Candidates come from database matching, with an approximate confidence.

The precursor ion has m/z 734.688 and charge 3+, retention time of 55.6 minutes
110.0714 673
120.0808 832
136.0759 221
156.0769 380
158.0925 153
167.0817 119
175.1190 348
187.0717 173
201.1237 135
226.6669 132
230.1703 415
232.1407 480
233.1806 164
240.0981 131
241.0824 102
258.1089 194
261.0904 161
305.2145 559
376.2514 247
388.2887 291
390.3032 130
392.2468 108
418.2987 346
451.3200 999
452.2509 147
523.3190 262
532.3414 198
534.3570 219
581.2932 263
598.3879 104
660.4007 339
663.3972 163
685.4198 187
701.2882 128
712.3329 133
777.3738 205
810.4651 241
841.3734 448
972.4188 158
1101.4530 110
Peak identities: 451.32 -> y1 +K[TMTpro], 452.25 -> b1 +[TMTpro]-M[Oxidation], 581.29 -> b2 +E, 712.33 -> b3 +M, 841.37 -> b4 +E, 972.42 -> b5 +M, 1101.45 -> b6 +E, 534.36 -> y2-CH4SO, 663.40 -> y3-CH4SO, 810.47 -> y4-CH4SO, 777.37 -> b4-CH4SO, 120.08 -> imm. F, 305.21 -> whole tag
Possible identities:
#1 [TMTpro]-M[Oxidation]EMEMEQVFEM[Oxidation]K[TMTpro] - 0.99
Molecular formula: C81[13C]14H154N16[15N]4O30S4
Theoretical neutral mass: 2201.0374 Da
Bond coverage: 7 of 11
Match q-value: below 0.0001
Protein: Septin-7 (SEPTIN7, Q16181)
Observed mass: 2201.042 Da
Residues the ladder does not order: Q7-M11

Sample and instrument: The specimen is from Homo sapiens. Sample details: strain: LNCaP; material: nuclear lysate. Cleaved with trypsin. The measurements used Orbitrap Exploris 480 as the mass spectrometer and HCD for fragmentation.